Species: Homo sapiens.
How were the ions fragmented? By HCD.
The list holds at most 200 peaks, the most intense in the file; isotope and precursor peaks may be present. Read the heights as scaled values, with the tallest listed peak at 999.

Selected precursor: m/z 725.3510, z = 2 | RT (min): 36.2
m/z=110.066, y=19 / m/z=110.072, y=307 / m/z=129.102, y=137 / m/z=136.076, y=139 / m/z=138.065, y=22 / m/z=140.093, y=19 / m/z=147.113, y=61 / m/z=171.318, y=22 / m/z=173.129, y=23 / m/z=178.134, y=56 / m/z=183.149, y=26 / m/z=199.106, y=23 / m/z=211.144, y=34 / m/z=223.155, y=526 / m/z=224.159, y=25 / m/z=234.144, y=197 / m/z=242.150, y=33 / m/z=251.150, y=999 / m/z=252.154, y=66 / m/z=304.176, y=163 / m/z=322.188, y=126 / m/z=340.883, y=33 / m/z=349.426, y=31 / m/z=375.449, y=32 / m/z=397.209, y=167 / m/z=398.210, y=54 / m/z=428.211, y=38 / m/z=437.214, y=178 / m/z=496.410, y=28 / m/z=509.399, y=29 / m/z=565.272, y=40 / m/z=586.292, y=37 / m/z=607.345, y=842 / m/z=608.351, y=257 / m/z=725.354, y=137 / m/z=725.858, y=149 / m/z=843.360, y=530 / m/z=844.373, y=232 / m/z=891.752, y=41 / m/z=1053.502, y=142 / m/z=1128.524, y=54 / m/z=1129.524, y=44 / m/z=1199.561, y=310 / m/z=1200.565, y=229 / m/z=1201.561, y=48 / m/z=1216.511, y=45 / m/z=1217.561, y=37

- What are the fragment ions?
  y1+ +K 147.113
y2+ +S 234.144
y3+ +Y 397.209
y5+ +PL 607.345
y9+ 1128.524
y10+ +A 1199.561
b2+ +HL 251.150
b3+ +A 322.188
b4+ +D 437.214
b5+ +Q 565.272
b7+ +YD 843.360
b9+ +PL 1053.502
y1-H2O+ 129.102
b3-H2O+ 304.176
a2+ 223.155
precursor++ 725.354
internal PL-CO 183.149
internal PL 211.144
internal LADQ 428.211
imm(H) 110.072
imm(Y) 136.076
a2+ M+1 224.159
b2+ M+1 252.154
y3+ M+1 398.210
y5+ M+1 608.351
precursor++ M+1 725.858
y9+ M+1 1129.524
y10+ M+1 1200.565
y10+ M+2 1201.561

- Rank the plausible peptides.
  HLADQYDPLYSK
Estimated confidence: confident, 99%

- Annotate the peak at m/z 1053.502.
  m/z 1053.502 is b9+: the first 9 residues (HLADQYDPL), charge 1+.

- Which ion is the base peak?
  The ion observed at m/z 251.150 is b2+. It represents the first 2 residues (HL), charge 1+.

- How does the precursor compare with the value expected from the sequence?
  Against the calculated m/z of 725.3541, the error is -4.2 ppm.